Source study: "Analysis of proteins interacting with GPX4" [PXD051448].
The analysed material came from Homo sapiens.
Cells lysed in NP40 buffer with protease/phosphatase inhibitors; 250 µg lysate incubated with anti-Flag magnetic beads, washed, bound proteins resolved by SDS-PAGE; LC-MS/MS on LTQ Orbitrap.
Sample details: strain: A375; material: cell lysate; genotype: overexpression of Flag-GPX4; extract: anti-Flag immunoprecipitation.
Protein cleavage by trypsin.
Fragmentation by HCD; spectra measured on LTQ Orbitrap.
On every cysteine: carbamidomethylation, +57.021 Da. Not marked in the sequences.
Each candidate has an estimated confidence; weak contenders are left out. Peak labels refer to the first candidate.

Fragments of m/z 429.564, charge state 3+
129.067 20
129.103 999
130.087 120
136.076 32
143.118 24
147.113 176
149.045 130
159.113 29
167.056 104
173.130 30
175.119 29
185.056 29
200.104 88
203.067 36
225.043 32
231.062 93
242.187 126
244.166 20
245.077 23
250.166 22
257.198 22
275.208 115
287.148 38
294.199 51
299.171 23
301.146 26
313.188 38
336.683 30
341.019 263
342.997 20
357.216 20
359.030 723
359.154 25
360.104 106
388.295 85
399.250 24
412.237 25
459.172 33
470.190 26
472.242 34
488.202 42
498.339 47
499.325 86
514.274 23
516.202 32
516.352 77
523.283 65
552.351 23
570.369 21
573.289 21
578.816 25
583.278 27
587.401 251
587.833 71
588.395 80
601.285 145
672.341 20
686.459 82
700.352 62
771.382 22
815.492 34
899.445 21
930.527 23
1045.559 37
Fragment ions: none made
Sequences that fit: none found
Precursor neutral mass: 1285.670 Da